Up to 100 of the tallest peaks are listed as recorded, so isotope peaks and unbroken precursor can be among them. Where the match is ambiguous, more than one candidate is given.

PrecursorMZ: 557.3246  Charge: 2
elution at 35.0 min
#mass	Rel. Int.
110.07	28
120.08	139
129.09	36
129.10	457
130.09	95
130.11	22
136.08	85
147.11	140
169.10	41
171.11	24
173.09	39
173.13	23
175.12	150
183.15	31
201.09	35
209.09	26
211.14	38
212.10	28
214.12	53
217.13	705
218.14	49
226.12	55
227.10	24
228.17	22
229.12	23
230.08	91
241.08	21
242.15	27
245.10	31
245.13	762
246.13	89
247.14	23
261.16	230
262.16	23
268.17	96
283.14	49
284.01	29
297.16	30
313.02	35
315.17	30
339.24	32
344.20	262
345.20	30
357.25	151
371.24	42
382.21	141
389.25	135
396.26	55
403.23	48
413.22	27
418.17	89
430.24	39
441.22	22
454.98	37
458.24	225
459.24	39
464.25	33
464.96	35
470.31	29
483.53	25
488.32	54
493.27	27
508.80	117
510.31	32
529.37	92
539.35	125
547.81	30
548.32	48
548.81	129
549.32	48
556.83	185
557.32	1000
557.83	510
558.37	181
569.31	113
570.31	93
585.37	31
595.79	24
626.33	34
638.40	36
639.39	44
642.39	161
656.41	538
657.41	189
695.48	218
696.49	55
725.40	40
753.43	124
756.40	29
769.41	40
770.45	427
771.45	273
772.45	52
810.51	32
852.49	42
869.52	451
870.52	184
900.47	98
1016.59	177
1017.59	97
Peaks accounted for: [(147.11, "y1 +K"), (261.16, "y2 +N"), (389.25, "y3 +K"), (488.32, "y4 +V"), (656.41, "y6 +PA"), (770.45, "y7 +N"), (869.52, "y8 +V"), (1016.59, "y9 +F"), (508.80, "y9(2+)"), (245.13, "b2 +PF"), (344.20, "b3 +V"), (458.24, "b4 +N"), (626.33, "b6 +PA"), (725.40, "b7 +V"), (129.10, "y1-H2O"), (130.09, "y1-NH3"), (371.24, "y3-H2O"), (470.31, "y4-H2O"), (753.43, "y7-NH3"), (852.49, "y8-NH3"), (441.22, "b4-NH3"), (217.13, "a2"), (430.24, "a4"), (548.32, "prec-H2O(2+)"), (548.81, "prec-NH3(2+)"), (557.32, "prec(2+)"), (169.10, "internal PA"), (171.11, "internal AV"), (212.10, "internal NP"), (214.12, "internal VN"), (228.17, "internal VK"), (247.14, "internal FV"), (268.17, "internal PAV"), (283.14, "internal NPA"), (382.21, "internal VNPA"), (396.26, "internal PAVK"), (510.31, "internal PAVKN"), (120.08, "Imm-F"), (130.11, "y1-H2O isotope"), (218.14, "a2 isotope"), (246.13, "b2 isotope"), (262.16, "y2 isotope"), (459.24, "b4 isotope"), (549.32, "prec-NH3(2+) isotope"), (557.83, "prec(2+) isotope"), (657.41, "y6 isotope"), (771.45, "y7 isotope"), (772.45, "y7 2nd isotope"), (870.52, "y8 isotope"), (1017.59, "y9 isotope")]
Top candidate: PFVNPAVKNK
Match probability: 0.99
Mods: none; Formula: C52H84N14O13; Theoretical neutral mass: 1112.6342 Da; Precursor error: +0.4 ppm; Share of listed intensity explained: 74%; Backbone bonds with an ion: 8 of 9; Source protein: Uncharacterized protein C1orf87 (C1orf87, Q8N0U7); Position in protein: 458-467; Taxon: Homo sapiens; Observed mass: 1112.635 Da; Residues whose order the peaks leave open: P5-A6

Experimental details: Sample: Homo sapiens. Peptides were fragmented with HCD.